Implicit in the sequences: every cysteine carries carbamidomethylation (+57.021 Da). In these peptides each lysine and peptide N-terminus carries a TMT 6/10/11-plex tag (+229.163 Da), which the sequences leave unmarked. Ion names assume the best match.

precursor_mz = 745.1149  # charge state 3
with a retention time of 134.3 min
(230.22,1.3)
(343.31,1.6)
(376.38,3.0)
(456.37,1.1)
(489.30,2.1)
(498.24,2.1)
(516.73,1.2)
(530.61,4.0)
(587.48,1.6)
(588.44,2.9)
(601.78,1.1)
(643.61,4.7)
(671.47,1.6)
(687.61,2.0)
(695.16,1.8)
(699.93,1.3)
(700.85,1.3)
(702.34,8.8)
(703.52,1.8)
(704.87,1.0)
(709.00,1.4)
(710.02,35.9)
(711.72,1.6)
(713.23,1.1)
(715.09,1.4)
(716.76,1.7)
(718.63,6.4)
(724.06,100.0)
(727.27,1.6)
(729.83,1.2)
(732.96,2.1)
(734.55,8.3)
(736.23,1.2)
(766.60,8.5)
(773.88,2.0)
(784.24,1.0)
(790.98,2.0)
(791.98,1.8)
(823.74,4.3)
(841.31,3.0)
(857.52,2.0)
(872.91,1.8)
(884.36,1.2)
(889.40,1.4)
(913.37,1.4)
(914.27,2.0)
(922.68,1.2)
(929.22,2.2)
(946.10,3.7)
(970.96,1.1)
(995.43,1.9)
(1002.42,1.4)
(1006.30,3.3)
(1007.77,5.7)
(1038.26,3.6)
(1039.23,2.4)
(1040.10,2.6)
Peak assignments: y1 (376.38), y2 (489.30), y3 (588.44), b7^2 (643.61), y4 (687.61), b4 (702.34), b4+i (703.52), y9^2 (766.60), b10^2 (823.74), y12^2 (946.10)
Top hit: ILMDKPEM[+15.9949]NVVLK
Confidence: near certain
Other possibilities: none found
PTMs: oxidation on M8 | Explained intensity: 15% | From protein: Puromycin-sensitive aminopeptidase (NPEPPS, P55786) | Order not shown by the fragments: L2-D4, K5-E7, M8-N9

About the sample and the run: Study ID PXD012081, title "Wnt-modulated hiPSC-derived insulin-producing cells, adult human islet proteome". The material is from Homo sapiens. Cells and islets lysed, FASP digestion, TMT 11-plex labelling, offline basic pH reversed-phase fractionation into 12 fractions; nanoLC (Accucore C18, 2.5 h gradient) on Orbitrap Fusion with multi-notch SPS-MS3 quantification. Protein cleavage by trypsin. Peptides were fragmented with CID and the spectra were recorded on Orbitrap Fusion. Fragment m/z values are accurate only to about 0.5.